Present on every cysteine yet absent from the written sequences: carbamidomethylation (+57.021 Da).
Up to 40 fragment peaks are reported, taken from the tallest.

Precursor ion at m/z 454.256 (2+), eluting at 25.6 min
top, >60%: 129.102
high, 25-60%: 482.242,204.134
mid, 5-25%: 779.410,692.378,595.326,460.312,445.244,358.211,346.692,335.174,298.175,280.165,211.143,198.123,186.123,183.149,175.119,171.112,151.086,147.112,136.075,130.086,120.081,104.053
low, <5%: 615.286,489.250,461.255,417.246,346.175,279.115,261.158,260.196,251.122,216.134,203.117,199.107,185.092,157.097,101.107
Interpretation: KSPLFMGK
Estimated probability: 99%
Elemental formula: C42H70N10O10S | Calculated monoisotopic mass: 906.4997 Da | Intensity explained: 86% | Bond coverage: 7 of 7 | Source protein: Alpha-1-antitrypsin (SERPINA1, P01009) | Order taken from the database: none
Peak assignments: y1-H2O+ (129.102), y2+ (204.134), y4+ (482.242), int. PL (211.143), int. PLF (358.211), y6+ (692.378), y3+ (335.174), int. PL-CO (183.149), y1+ (147.112), y1-NH3+ (130.086), F immonium (120.081), int. SPL (298.175), y7+ (779.410), y5+ (595.326), y2-H2O+ (186.123), int. SPLF (445.244), b2-H2O+ (198.123), y6++ (346.692), M immonium (104.053), int. SPL-H2O (280.165), b2+ (216.134), int. SP (185.092), int. SP-CO (157.097), int. PLFM (489.250), a1+ (101.107), b2-NH3+ (199.107), int. FM-CO (251.122), int. FM (279.115), int. LF (261.158)

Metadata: Organisms in this study: Mycobacterium tuberculosis and Homo sapiens. Sample details: extract: FASP tryptic digest. Enzymatic digestion was performed using trypsin. The instrument in this experiment was Q Exactive; ions were fragmented by HCD.